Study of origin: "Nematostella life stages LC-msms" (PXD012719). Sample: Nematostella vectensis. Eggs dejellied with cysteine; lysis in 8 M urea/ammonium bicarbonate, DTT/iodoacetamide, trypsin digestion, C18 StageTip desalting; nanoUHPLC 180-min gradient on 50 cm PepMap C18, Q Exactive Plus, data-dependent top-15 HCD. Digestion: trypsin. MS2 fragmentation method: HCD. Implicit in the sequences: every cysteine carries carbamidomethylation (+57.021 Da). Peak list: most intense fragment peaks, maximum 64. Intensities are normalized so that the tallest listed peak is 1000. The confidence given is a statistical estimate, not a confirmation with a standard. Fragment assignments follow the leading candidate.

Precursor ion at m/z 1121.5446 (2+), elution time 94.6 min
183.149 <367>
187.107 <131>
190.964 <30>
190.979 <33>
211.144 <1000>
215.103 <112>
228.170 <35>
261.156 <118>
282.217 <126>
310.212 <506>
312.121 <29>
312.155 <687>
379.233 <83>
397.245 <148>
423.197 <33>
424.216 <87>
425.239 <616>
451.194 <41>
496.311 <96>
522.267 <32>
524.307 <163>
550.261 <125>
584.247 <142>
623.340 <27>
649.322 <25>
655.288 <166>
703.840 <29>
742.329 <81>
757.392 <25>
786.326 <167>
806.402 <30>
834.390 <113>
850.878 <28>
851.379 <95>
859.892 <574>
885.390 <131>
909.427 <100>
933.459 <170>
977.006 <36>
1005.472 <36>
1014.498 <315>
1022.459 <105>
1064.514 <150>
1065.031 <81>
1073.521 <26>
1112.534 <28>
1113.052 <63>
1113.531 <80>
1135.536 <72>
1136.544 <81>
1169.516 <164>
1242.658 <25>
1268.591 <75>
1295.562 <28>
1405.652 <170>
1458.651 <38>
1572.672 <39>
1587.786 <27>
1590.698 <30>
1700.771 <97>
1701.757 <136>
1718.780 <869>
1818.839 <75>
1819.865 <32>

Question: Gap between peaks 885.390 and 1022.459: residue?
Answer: Peak-to-peak difference 137.069; matches histidine (H), residue mass 137.059.

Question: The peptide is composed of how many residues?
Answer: It has 19 residues.

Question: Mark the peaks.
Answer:
183.149  internal PL-CO
187.107  a_2
211.144  internal PL
215.103  b_2
261.156  y_2
310.212  internal VPL
312.155  b_3
397.245  a_4
424.216  y_3
425.239  b_4
451.194  internal PTDH
496.311  a_5
524.307  b_5
550.261  internal PTDHV
584.247  y_4
623.340  internal PLVPTD
655.288  y_5
786.326  y_6
850.878  y_14-H2O^2
851.379  y_14-NH3^2
859.892  y_14^2
885.390  y_7
909.427  y_15^2
1014.498  y_17^2
1022.459  y_8
1112.534  precursor-H2O^2
1169.516  y_9
1268.591  y_10
1405.652  y_11
1587.786  b_14
1700.771  y_14-H2O
1701.757  y_14-NH3
1718.780  y_14

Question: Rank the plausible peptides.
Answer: DVPLVPTDHVFHVMACYNK (confidence 0.99)

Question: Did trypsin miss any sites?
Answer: Missed cleavages: none.